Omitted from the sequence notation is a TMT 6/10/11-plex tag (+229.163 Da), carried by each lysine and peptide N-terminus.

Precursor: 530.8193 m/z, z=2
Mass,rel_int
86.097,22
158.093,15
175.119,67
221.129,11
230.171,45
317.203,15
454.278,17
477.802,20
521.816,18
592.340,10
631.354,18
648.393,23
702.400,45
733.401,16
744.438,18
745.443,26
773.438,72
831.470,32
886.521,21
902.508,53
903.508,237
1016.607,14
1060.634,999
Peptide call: SLGGTGALR (near certain, 98%)
Formula: C42[13C]4H82N13[15N]O14; Calculated monoisotopic mass: 1059.6239 Da; Explained intensity: 76%; Bonds covered: 5 of 8; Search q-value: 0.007; Protein: Aspartate aminotransferase, cytoplasmic (Got1, P05201); Protein positions: 106-114; Species: Mus musculus; Neutral mass: 1059.624 Da
Annotated peaks: Imm-L/I = 86.10, y1-17 = 158.09, y1 = 175.12, intact tag = 230.17, b1 = 317.20, prec-18(2+) = 521.82, y7 = 631.35, b6 = 702.40, y8 = 744.44, a7 = 745.44, b7 = 773.44, b8 = 886.52, prec = 1060.63

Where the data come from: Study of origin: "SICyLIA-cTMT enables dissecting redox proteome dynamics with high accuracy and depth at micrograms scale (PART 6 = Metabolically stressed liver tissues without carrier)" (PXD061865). Species: Mus musculus. The digestion used trypsin. Mass spectrometer used: Orbitrap Fusion Lumos. The software merged each recognised isotope cluster into one peak at charge 1.